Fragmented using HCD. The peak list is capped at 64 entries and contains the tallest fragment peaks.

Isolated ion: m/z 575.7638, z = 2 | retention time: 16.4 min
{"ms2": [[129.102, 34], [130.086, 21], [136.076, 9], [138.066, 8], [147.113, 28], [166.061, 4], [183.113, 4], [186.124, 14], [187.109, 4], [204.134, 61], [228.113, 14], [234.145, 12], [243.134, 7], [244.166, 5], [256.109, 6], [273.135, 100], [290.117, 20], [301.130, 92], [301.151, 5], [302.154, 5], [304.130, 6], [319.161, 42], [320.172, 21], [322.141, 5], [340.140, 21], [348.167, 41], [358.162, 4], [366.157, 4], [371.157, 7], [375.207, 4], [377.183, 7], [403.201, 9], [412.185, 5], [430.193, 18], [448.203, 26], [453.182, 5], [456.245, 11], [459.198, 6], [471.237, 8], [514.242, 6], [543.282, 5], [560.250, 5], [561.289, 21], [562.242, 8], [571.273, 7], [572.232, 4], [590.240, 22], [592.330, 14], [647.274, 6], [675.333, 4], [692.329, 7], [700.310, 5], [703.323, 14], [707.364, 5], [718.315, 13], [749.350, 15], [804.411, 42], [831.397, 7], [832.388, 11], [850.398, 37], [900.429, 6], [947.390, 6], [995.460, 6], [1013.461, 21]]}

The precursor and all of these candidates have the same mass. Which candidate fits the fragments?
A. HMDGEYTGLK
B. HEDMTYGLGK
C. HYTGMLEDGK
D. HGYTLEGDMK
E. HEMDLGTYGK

C fits best. Counting the matched b and y ions gives 2 for A, 4 for B, 14 for C, 4 for D and 4 for E.

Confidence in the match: secure, 99%
Explained peaks:
m/z 129.102: y1-H2O
m/z 130.086: y1-NH3
m/z 136.076: Y immonium
m/z 147.113: y1
m/z 186.124: y2-H2O
m/z 187.109: y2-NH3
m/z 204.134: y2
m/z 243.134: int. LE
m/z 273.135: a2
m/z 290.117: int. TGM
m/z 301.130: b2
m/z 301.151: y3-H2O
m/z 302.154: int. GML
m/z 304.130: int. YTG-H2O
m/z 319.161: y3
m/z 322.141: int. YTG
m/z 358.162: int. LED
m/z 403.201: int. TGML
m/z 430.193: y4-H2O
m/z 448.203: y4
m/z 453.182: int. YTGM
m/z 459.198: b4
m/z 543.282: y5-H2O
m/z 561.289: y5
m/z 562.242: a5
m/z 572.232: b5-H2O
m/z 590.240: b5
m/z 675.333: a6
m/z 692.329: y6
m/z 703.323: b6
m/z 749.350: y7
m/z 832.388: y8-H2O
m/z 850.398: y8
m/z 947.390: b8
m/z 1013.461: y9